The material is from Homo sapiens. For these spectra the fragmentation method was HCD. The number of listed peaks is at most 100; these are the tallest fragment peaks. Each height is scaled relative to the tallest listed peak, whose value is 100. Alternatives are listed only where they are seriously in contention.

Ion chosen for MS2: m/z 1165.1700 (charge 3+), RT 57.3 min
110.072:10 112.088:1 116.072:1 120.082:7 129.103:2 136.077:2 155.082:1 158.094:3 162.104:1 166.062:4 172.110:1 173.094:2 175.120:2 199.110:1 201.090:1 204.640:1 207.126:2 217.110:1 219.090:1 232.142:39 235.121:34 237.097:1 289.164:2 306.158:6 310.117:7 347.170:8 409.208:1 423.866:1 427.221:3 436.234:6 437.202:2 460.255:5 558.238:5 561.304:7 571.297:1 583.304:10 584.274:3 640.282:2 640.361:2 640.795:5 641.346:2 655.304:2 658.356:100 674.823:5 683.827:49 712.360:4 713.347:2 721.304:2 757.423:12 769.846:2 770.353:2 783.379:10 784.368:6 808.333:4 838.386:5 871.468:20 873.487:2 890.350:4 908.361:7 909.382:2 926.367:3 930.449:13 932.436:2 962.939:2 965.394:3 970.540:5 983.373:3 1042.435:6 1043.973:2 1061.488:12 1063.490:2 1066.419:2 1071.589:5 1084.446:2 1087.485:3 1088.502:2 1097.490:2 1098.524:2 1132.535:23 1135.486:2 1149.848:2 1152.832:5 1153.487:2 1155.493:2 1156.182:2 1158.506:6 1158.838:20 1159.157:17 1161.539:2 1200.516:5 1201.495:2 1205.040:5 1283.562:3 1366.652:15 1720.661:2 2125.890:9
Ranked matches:
1) (+42.01)-SGPSGGSGGGANGTSFSYTFHGDPHAMFAEFFGGR (0.90)
PTMs: acetylation on the N-terminus
Formula: C154H209N43O50S
Precursor mass error: +0.8 ppm
Cleavages seen: 16 of 34
Taxon: Homo sapiens
Neutral mass: 3492.488 Da
Order not shown by the fragments: S1-N12, G13-F16, Y18-F20, G22-D23, P24-H25
Peak identities: 110.072: imm. H | 112.088: imm. R-NH3 | 120.082: imm. F | 136.077: imm. Y | 158.094: y1-NH3 | 175.120: y1 | 232.142: y2 | 289.164: y3 | 306.158: int(PHA) | 310.117: int(HGD) | 436.234: y4 | 437.202: int(PHAM) | 583.304: y5 | 584.274: int(PHAMF) | 655.304: int(PHAMFA) | 674.823: y12-H2O++ | 683.827: y12++ | 712.360: y6 | 769.846: y14++ | 770.353: y14++ M+1 | 783.379: y7 | 838.386: y15++ | 930.449: y8 | 1043.973: y18++ | 1061.488: y9 | 1087.485: y19++ | 1132.535: y10 | 1155.493: b15-H2O | 1159.157: parent-H2O+++ | 1283.562: y23++ | 1366.652: y12